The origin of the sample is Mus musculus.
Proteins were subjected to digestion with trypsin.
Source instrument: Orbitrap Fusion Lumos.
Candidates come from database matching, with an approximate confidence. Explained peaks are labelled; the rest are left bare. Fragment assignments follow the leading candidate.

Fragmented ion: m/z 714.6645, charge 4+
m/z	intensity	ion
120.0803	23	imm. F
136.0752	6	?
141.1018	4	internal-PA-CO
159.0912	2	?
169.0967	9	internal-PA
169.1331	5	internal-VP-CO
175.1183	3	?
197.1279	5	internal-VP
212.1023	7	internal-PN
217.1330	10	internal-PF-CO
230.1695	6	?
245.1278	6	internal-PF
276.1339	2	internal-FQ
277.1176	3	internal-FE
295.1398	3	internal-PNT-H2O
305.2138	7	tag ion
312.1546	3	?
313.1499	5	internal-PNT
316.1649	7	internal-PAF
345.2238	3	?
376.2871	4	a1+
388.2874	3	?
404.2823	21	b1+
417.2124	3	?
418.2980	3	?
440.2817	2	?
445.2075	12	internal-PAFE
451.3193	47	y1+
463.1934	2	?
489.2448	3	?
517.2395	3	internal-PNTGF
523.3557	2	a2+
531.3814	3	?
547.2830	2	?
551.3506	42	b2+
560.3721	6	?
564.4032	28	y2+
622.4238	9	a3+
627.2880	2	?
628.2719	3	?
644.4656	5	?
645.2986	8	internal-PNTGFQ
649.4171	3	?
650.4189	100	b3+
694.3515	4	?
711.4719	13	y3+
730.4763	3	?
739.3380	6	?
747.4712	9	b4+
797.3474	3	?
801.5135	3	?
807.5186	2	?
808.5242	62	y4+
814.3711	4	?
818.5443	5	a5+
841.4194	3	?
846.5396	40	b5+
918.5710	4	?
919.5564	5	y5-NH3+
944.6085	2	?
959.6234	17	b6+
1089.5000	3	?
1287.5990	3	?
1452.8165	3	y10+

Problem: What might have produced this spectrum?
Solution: {"(tmtpro)-VFVPVLPAFEPNTGFQPFLK(tmtpro)": "99%"}

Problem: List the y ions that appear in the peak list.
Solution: y1, y2, y3, y4 and y10.